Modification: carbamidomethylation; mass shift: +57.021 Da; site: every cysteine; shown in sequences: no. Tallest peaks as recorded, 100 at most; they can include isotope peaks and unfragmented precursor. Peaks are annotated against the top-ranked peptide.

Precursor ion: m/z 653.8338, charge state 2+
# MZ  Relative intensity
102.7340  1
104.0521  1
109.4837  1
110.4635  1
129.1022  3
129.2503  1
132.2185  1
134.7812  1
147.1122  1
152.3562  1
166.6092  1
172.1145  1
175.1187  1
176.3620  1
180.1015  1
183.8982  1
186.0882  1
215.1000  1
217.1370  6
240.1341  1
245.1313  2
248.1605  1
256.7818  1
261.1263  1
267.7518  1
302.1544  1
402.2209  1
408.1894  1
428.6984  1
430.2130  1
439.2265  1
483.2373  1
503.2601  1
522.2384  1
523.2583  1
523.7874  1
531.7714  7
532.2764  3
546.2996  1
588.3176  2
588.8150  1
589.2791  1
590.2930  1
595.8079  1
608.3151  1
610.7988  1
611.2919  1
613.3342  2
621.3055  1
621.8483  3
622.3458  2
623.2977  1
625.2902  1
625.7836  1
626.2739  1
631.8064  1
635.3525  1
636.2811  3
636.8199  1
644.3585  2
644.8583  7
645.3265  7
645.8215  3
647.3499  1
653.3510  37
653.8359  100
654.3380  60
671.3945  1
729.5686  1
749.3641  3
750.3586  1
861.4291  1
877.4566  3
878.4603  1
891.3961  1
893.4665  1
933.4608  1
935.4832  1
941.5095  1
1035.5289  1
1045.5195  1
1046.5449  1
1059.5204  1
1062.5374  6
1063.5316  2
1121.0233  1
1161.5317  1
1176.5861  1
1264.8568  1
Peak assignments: y(1) at 147.1122 | y(2) at 248.1605 | y(3) at 408.1894 | y(4) at 522.2384 | y(5) at 636.2811 | y(6) at 749.3641 | y(7) at 877.4566 | y(7)(2+) at 439.2265 | y(8)(2+) at 503.2601 | y(9) at 1062.5374 | y(9)(2+) at 531.7714 | y(10)(2+) at 588.3176 | b(2) at 245.1313 | b(3) at 302.1544 | b(4) at 430.2130 | b(6) at 671.3945 | b(9) at 1059.5204 | y(1)-H2O at 129.1022 | y(9)-NH3 at 1045.5195 | y(9)-NH3(2+) at 523.2583 | a(2) at 217.1370 | precursor-NH3(2+) at 645.3265 | precursor(2+) at 653.8359 | int GQ at 186.0882 | imm(M) at 104.0521 | y(9)(2+) isotope at 532.2764 | y(10)(2+) isotope at 588.8150 | precursor(2+) isotope at 654.3380 | y(7) isotope at 878.4603 | y(9) isotope at 1063.5316
Peptide: MIGQKLNNCTK
Assignment confidence: high, 99%
Calculated mass: 1305.6533 Da; Precursor mass error: -0.2 ppm; Order not fixed by the main ion series: none

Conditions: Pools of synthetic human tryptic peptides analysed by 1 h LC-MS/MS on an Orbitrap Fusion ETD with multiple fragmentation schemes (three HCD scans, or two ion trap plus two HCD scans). Sample details: run type: standard. These are HCD spectra. These are synthetic peptides, not a digest.